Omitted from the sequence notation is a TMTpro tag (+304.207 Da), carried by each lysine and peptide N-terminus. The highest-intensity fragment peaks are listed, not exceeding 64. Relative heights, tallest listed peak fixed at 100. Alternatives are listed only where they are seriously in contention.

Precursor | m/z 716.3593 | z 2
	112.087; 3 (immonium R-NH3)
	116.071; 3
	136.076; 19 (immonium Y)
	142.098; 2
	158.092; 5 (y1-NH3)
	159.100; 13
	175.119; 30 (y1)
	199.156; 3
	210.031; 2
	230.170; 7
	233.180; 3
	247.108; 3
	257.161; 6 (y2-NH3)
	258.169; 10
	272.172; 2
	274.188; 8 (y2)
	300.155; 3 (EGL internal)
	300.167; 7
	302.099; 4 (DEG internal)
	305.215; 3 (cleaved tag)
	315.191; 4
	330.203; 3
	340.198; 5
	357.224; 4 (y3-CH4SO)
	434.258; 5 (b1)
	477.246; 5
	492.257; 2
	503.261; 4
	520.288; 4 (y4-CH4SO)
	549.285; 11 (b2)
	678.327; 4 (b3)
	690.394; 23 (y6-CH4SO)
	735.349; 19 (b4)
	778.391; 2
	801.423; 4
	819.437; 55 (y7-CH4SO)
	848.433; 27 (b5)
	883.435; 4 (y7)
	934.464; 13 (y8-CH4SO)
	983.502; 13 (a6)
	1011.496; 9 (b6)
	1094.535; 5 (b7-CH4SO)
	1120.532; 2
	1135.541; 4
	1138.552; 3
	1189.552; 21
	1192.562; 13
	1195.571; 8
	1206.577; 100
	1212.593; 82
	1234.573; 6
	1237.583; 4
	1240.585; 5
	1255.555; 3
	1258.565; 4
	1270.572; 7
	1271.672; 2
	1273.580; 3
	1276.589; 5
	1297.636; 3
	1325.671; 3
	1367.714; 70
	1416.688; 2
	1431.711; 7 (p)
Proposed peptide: EDEGLYM(ox)VR [99%]
Modified residues: oxidation on M7; Calculated mass: 1430.7036 Da; Precursor error: +0.3 ppm; Intensity explained: 40%; Bond coverage: 8 of 8; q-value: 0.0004; Protein: Myomesin-3 (MYOM3, Q5VTT5); Stretches of unproven order: none

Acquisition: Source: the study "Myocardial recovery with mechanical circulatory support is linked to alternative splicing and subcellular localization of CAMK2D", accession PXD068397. Organism: Homo sapiens. Proteolysis was carried out with trypsin. The instrument in this experiment was Q Exactive HF-X. Processing: isotope clusters collapsed and converted to charge 1; other peaks left as measured.